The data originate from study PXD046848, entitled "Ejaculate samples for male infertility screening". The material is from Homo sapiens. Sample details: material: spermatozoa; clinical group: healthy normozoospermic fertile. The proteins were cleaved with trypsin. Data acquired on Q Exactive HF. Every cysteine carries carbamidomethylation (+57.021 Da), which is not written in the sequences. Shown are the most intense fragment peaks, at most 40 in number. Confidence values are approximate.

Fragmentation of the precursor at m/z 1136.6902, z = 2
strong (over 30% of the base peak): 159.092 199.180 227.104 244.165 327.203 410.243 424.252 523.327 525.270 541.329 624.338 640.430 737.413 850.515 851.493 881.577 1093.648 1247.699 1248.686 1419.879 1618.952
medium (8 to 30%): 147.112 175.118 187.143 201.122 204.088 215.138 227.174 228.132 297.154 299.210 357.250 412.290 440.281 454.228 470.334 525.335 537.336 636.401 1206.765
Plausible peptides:
  LLGGVTIAQGGVLPN[Deamidated]IQAVLLPK [98%]
Chemical formula: C105H182N26O29 | Monoisotopic mass: 2271.3566 Da | Precursor mass error: +4.1 ppm | Bonds covered: 13 of 22
Identified fragments: 147.112 [y1] | 187.143 [internal TI-28] | 199.180 [a2] | 201.122 [internal VT] | 215.138 [internal TI] | 227.174 [b2] | 228.132 [internal LGG] | 244.165 [y2] | 327.203 [internal LGGV] | 357.250 [y3] | 412.290 [a5] | 440.281 [b5] | 454.228 [internal PN[Deamidated]IQ] | 470.334 [y4] | 523.327 [b6-18] | 541.329 [b6] | 636.401 [b7-18] | 640.430 [y6] | 881.577 [y8] | 1093.648 [y10] | 1206.765 [y11] | 1419.879 [y14] | 1618.952 [y16]